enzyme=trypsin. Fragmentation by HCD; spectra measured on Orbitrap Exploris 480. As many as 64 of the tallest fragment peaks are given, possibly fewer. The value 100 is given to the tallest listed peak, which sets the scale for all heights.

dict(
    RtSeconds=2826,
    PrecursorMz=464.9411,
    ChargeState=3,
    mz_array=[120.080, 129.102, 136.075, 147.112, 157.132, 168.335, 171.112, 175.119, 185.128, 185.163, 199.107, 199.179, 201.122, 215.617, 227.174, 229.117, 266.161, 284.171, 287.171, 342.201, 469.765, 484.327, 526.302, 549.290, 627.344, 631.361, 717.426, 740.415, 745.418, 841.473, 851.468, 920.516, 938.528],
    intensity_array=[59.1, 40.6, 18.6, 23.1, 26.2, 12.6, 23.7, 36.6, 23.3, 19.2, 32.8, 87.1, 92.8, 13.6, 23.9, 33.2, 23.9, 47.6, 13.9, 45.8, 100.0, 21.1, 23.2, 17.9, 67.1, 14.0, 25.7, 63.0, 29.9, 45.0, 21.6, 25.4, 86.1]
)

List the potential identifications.
ILDLPTITEIHK (99%)

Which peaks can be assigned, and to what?
469.77 = y8++, 201.12 = int. LD-CO, 199.18 = a2, 938.53 = y8, 627.34 = y5, 284.17 = y2, 342.20 = b3, 841.47 = y7, 129.10 = y1-H2O, 229.12 = int. LD, 199.11 = int. PT, 920.52 = y8-H2O, 227.17 = b2, 266.16 = y2-H2O, 171.11 = int. PT-CO, 147.11 = y1, 631.36 = y11-H2O++

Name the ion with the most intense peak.
That peak, m/z 469.765, is y8++: the last 8 residues (PTITEIHK), charge 2+.

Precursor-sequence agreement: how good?
That is an error of -0.7 ppm, since the calculated m/z is 464.9414.

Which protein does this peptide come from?
TAFII55 protein conserved region domain-containing protein (taf-7.2, Q9NEW8), residues 88 to 99.

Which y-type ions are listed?
y1, y2, y5, y7 and y8.